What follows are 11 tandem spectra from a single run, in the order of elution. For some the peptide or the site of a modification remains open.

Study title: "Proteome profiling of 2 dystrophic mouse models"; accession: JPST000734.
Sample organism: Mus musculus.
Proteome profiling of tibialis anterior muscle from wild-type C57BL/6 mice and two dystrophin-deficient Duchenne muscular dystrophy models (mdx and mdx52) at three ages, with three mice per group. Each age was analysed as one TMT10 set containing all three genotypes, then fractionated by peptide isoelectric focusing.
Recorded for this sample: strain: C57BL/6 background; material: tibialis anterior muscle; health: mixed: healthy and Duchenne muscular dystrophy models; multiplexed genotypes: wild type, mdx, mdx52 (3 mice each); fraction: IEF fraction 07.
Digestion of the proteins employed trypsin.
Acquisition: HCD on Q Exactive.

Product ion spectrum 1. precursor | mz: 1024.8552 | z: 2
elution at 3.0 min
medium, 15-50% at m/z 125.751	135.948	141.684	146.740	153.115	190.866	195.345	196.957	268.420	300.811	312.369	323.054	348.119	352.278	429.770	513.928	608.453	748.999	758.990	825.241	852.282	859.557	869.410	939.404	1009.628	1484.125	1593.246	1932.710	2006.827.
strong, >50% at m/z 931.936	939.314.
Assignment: unknown

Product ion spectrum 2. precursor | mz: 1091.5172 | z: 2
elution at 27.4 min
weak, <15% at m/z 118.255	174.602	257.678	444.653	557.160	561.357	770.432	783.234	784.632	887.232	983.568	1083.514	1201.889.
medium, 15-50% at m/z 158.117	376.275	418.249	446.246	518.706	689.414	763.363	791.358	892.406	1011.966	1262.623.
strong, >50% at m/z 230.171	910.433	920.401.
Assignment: (tmt)-SEESEEPMETDQNAK(tmt)
Confidence: 90%
Modified residues: a TMT 6/10/11-plex tag on the N-terminus and a TMT 6/10/11-plex tag on K15
Theoretical neutral mass: 2181.0149 Da
Share of listed intensity explained: 53%
Bond coverage: 6 of 14
Source protein: Heat shock 70 kDa protein 4 (Hspa4, Q61316)
Peak assignments:
whole tag 230.171
y1 376.275
a2 418.249
b2 446.246
y3 561.357
y4 689.414
a5 763.363
b5 791.358
a6 892.406
b6 920.401
y9 1262.623

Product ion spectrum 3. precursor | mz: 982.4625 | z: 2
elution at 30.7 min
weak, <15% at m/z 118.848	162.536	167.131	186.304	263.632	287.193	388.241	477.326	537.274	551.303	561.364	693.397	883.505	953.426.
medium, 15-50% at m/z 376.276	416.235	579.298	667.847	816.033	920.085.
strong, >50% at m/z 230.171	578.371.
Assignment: (tmt)-GEYVC(cam)DC(cam)GTDTTK(tmt)
Confidence: 99%
Modified residues: a TMT 6/10/11-plex tag on the N-terminus, carbamidomethylation on C5, carbamidomethylation on C7 and a TMT 6/10/11-plex tag on K13
Theoretical neutral mass: 1962.9069 Da
Share of listed intensity explained: 69%
Bond coverage: 8 of 12
Source protein: Titin (Ttn, A2ASS6)
Peak assignments:
whole tag 230.171
b1 287.193
y1 376.276
a2 388.241
b2 416.235
y2 477.326
a3 551.303
y3 578.371
b3 579.298
y4 693.397
b6 953.426

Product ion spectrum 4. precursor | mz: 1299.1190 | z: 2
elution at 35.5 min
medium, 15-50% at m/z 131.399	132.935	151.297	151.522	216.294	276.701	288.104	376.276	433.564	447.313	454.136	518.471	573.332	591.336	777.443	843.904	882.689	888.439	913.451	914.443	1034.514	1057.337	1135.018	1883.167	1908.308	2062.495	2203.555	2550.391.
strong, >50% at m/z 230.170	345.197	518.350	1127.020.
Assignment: (tmt)-DGPLGEDSERYDEEEEAAK(tmt)
Confidence: 90%
Modified residues: a TMT 6/10/11-plex tag on the N-terminus and a TMT 6/10/11-plex tag on K19
Theoretical neutral mass: 2596.2182 Da
Share of listed intensity explained: 48%
Bond coverage: 6 of 18
Source protein: Glycogen [starch] synthase, muscle (Gys1, Q9Z1E4)
Peak assignments:
whole tag 230.170
b1 345.197
y1 376.276
y2 447.313
y3 518.350
b7 913.451
y7 1034.514
y18^2+ 1127.020

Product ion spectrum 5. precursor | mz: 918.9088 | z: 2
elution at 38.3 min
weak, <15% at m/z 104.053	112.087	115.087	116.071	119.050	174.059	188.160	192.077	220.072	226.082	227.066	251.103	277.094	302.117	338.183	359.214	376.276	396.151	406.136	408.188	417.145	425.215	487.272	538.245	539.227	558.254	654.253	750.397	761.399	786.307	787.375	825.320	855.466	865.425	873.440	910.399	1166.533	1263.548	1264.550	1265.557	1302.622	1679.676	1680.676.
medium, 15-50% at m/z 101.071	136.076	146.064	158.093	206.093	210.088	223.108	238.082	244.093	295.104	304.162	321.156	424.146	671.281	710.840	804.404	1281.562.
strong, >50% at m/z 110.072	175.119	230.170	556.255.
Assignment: (ac)-MQDYNK(tmt)DDMSYR
Confidence: 99%
Modified residues: acetylation on the N-terminus and a TMT 6/10/11-plex tag on K6
Theoretical neutral mass: 1835.8021 Da
Share of listed intensity explained: 58%
Bond coverage: 9 of 11
Source protein: LIM domain only 7 (Lmo7, A0AAQ4VMW3)
Peak assignments:
Q immonium 101.071
M immonium 104.053
R-NH3 immonium 112.087
Y immonium 136.076
a1 146.064
y1-NH3 158.093
b1 174.059
y1 175.119
int SY-CO 223.108
whole tag 230.170
int QD 244.093
int SY 251.103
b2 302.117
y2-NH3 321.156
y2 338.183
y3-NH3 408.188
b3 417.145
y3 425.215
y4-H2O 538.245
y4-NH3 539.227
y4 556.255
y5-NH3 654.253
y5 671.281
y9^2+ 710.840
int DYNK(tmt) 750.397
y6 786.307
parent-NH3^2+ 910.399
b7 1166.533
b8-H2O 1263.548
b8-H2O M+1 1264.550
b8-H2O M+2 1265.557
b8 1281.562

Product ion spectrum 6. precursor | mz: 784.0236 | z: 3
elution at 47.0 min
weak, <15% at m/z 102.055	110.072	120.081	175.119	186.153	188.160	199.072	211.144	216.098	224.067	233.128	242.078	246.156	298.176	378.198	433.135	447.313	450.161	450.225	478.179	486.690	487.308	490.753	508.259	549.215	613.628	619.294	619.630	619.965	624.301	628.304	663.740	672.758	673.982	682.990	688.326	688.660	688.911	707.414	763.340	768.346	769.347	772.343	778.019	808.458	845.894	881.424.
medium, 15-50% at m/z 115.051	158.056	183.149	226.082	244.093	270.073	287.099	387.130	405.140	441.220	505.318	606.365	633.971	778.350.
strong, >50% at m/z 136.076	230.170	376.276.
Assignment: not identified

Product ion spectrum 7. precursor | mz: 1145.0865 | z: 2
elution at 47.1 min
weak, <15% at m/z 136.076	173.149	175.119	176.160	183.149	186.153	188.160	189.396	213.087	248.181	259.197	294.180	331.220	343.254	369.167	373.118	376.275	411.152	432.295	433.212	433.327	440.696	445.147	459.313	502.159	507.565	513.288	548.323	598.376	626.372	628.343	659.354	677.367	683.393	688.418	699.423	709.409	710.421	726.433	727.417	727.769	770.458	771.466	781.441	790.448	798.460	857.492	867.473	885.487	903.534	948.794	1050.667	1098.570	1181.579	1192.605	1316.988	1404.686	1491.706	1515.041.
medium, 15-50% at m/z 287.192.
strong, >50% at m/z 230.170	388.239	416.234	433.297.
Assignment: (tmt)-GEPLTASPDC(cam)EIIEDGK(tmt)
Confidence: 99%
Modified residues: a TMT 6/10/11-plex tag on the N-terminus, carbamidomethylation on C10 and a TMT 6/10/11-plex tag on K17
Theoretical neutral mass: 2288.1612 Da
Share of listed intensity explained: 86%
Bond coverage: 14 of 16
Source protein: Titin (Ttn, A2ASS6)
Peak assignments:
int PD 213.087
whole tag 230.170
a1 259.197
b1 287.192
int PDC(cam) 373.118
y1 376.275
a2 388.239
b2 416.234
y2 433.297
int PDC(cam)E 502.159
b3 513.288
y3 548.323
a4 598.376
b4 626.372
y4-H2O 659.354
y4 677.367
a5 699.423
b5-H2O 709.409
b5 727.417
a6 770.458
y5 790.448
b6 798.460
a7 857.492
b7-H2O 867.473
b7 885.487
y6 903.534
y8 1192.605
y10 1404.686
y11 1491.706

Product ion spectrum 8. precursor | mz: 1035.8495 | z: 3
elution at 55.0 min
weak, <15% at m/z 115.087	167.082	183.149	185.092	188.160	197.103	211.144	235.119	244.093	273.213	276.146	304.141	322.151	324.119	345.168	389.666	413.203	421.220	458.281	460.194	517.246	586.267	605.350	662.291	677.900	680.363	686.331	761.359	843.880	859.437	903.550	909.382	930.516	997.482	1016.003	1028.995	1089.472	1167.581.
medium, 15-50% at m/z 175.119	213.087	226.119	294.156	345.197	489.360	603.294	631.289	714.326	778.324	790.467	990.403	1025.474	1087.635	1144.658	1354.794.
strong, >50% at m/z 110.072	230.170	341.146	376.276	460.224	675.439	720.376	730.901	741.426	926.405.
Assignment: none found

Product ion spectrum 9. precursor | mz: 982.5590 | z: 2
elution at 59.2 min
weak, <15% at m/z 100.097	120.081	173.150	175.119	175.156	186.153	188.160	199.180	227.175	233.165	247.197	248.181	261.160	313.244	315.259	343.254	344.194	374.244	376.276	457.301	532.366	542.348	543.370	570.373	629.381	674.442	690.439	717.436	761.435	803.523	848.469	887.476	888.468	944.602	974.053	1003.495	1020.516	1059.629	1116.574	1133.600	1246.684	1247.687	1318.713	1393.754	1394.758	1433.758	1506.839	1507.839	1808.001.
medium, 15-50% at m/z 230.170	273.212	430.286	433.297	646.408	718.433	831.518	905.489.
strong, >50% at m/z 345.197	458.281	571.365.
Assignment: (tmt)-DIIFLLDGSDNVGK(tmt)
Confidence: 99%
Modified residues: a TMT 6/10/11-plex tag on the N-terminus and a TMT 6/10/11-plex tag on K14
Theoretical neutral mass: 1963.1032 Da
Share of listed intensity explained: 91%
Bond coverage: 13 of 13
Source protein: Collagen alpha-3(VI) chain (Col6a3, E9PWQ3)
Peak assignments:
F immonium 120.081
int II-CO 199.180
int II 227.175
whole tag 230.170
int IF-CO 233.165
int IF 261.160
b1 345.197
int IIF 374.244
y1 376.276
a2 430.286
y2 433.297
b2 458.281
y3 532.366
a3 543.370
b3 571.365
y4-NH3 629.381
y4 646.408
a4 690.439
b4 718.433
y5 761.435
a5 803.523
b5 831.518
y6 848.469
y7-H2O 887.476
y7-NH3 888.468
y7 905.489
b6 944.602
parent-NH3^2+ 974.053
y8-NH3 1003.495
y8 1020.516
b7 1059.629
y9-NH3 1116.574
y9 1133.600
y10 1246.684
y10 M+1 1247.687
b10 1318.713
y11 1393.754
y11 M+1 1394.758
y12 1506.839
y12 M+1 1507.839

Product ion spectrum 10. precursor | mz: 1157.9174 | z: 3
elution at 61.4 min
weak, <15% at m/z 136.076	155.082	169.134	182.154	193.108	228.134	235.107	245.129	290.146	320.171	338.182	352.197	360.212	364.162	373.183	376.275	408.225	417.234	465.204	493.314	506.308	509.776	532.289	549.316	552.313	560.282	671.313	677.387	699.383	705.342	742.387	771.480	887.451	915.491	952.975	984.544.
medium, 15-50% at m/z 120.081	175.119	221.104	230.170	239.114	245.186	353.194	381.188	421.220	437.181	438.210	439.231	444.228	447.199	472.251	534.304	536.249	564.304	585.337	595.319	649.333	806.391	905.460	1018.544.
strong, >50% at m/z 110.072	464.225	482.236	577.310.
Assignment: (tmt)-SVC(cam)ETVLM(ox)DFDALVQAQTGLGTAAVIVM(ox)DR
Confidence: 90%
Modified residues: a TMT 6/10/11-plex tag on the N-terminus, carbamidomethylation on C3, oxidation on M8 and oxidation on M28
Theoretical neutral mass: 3470.7298 Da
Share of listed intensity explained: 26%
Bond coverage: 9 of 29
Source protein: NADH dehydrogenase [ubiquinone] flavoprotein 1, mitochondrial (Ndufv1, Q91YT0)
Peak assignments:
F immonium 120.081
y1 175.119
whole tag 230.170
y2 290.146
y3-CH4SO 373.183
y3 437.181
y4-CH4SO 472.251
y4 536.249
y5-CH4SO 585.337
y5 649.333
b4 705.342
b5 806.391
b6-H2O 887.451
b6 905.460
y10-CH4SO 984.544
b7 1018.544

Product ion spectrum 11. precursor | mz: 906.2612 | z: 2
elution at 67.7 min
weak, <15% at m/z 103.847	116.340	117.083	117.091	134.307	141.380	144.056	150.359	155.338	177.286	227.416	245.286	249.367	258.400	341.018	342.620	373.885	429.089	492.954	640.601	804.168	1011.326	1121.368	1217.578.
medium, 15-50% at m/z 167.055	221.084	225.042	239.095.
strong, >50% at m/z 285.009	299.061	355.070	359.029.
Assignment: unknown